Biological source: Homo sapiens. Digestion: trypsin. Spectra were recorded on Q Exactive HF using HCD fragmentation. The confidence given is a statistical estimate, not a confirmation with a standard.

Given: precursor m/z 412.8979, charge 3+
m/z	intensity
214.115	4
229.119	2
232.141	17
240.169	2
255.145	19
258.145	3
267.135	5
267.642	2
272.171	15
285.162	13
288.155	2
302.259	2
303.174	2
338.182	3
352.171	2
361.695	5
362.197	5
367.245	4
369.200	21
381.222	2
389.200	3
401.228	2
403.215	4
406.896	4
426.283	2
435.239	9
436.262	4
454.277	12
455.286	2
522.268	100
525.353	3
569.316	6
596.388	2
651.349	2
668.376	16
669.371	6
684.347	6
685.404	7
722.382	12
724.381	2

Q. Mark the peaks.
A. 369.200 = y3; 232.141 = y2; 668.376 = b6; 285.162 = y4²⁺; 454.277 = b4; 684.347 = y5; 569.316 = y4; 436.262 = b4-H2O; 406.896 = precursor-H2O³⁺; 367.245 = b3; 651.349 = b6-NH3; 426.283 = a4; 352.171 = y3-NH3

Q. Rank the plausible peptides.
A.
#1 RPLSVDK[Lactyl]HGR, 90%

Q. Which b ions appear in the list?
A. b3, b4 and b6.

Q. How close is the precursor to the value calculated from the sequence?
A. We calculate m/z 412.8984, so the error is -1.3 ppm.

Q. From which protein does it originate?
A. CREB-regulated transcription coactivator 1 (CRTC1, Q6UUV9), residues 117 to 126.

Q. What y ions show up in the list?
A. y2, y3, y4 and y5.